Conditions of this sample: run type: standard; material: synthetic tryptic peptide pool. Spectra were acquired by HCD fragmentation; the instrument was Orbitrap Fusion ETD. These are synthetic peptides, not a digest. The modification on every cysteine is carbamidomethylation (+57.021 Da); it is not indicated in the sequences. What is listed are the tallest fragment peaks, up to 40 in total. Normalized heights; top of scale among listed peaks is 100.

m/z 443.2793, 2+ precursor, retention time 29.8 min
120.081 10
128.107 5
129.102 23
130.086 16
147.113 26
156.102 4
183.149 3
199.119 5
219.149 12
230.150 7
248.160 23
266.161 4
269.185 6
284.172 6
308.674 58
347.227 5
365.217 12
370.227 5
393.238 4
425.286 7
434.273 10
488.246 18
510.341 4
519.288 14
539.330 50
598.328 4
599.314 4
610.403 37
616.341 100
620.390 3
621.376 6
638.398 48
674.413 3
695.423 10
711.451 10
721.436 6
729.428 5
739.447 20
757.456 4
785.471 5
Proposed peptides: {"[+42.0106]-RILNVTK": 0.45, "[+42.0106]-RIINVTK": 0.45, "none of these": 0.10}
Measured neutral mass: 884.544 Da
Assigned peaks, taking the likeliest candidate: 147.113 is y1, 248.160 is y2, 347.227 is y3, 199.119 is b1, 425.286 is b3, 539.330 is b4, 638.398 is b5, 739.447 is b6, 370.227 is b6(2+), 129.102 is y1-H2O, 130.086 is y1-NH3, 230.150 is y2-H2O, 620.390 is b5-H2O, 621.376 is b5-NH3, 721.436 is b6-H2O, 610.403 is a5, 711.451 is a6, 434.273 is precursor-H2O(2+)